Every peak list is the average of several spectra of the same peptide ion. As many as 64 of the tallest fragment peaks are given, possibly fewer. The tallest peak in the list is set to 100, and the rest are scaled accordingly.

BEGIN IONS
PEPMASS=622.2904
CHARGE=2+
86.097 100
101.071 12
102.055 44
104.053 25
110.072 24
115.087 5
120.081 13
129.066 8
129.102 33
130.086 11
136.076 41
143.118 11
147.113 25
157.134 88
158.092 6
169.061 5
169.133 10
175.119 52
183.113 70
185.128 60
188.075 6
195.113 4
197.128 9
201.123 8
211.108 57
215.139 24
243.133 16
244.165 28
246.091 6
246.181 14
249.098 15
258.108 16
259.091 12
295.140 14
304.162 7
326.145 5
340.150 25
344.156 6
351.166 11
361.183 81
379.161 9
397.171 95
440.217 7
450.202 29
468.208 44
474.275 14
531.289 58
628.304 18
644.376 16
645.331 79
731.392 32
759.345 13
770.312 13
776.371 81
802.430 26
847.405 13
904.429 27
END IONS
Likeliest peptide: Q[Gln->pyro-Glu]VEGAMNGIGER - secure
Formula: C50H82N16O19S | Theoretical neutral mass: 1242.5663 Da | Matched intensity: 63% | Bonds covered: 10 of 11 | Source protein: 2-isopropylmalate synthase (leuA, P09151) | Order not shown by the fragments: Q1-V2
Annotation: 175.119 y1 | 304.162 y2 | 361.183 y3 | 531.289 y5 | 645.331 y6 | 776.371 y7 | 847.405 y8 | 904.429 y9 | 211.108 b2 | 340.150 b3 | 397.171 b4 | 468.208 b5 | 770.312 b8 | 158.092 y1-NH3 | 344.156 y3-NH3 | 628.304 y6-NH3 | 759.345 y7-NH3 | 379.161 b4-H2O | 450.202 b5-H2O | 183.113 a2 | 440.217 a5 | 101.071 internal GA-CO | 129.066 internal GA | 246.091 internal MN | 258.108 internal EGA | 86.097 immonium L/I | 102.055 immonium E | 104.053 immonium M

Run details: Origin (species): Escherichia coli. For these spectra the fragmentation method was HCD.